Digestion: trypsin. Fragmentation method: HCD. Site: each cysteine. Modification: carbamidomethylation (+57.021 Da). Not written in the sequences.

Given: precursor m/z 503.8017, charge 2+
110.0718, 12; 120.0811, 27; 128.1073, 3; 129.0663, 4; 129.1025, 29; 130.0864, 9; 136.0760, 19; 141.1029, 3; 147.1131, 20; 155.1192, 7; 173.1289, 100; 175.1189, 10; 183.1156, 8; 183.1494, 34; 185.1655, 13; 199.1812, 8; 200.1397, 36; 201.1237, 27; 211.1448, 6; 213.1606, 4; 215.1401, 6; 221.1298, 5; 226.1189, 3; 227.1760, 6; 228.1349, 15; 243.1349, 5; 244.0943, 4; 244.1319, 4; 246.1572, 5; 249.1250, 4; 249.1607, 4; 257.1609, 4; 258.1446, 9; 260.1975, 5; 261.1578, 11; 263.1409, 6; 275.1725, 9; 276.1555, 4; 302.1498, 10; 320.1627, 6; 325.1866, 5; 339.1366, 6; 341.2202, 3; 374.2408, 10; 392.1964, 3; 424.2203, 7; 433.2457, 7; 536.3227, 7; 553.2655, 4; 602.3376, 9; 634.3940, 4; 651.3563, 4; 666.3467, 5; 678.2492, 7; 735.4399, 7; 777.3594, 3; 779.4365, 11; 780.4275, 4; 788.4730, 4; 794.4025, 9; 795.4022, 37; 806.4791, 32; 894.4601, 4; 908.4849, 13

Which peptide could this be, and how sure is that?
TVATFIVQK [very high, 99%]

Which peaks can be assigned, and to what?
173.1289 a2, 806.4791 y7, 129.1025 y1-H2O, 120.0811 imm F, 201.1237 b2, 147.1131 y1, 374.2408 y3, 302.1498 int(ATF-H2O), 130.0864 y1-NH3, 275.1725 y2, 258.1446 y2-NH3, 183.1156 b2-H2O, 433.2457 int(ATFI), 735.4399 y6, 320.1627 int(ATF), 634.3940 y5, 257.1609 y2-H2O, 788.4730 y7-H2O, 341.2202 int(IVQ)

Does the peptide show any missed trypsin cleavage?
None present.

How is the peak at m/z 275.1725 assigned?
Peak at m/z 275.1725, assigned y2: the last 2 residues (QK), charge 1+.

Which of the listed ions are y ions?
y1, y2, y3, y5, y6 and y7.

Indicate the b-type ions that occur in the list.
b2.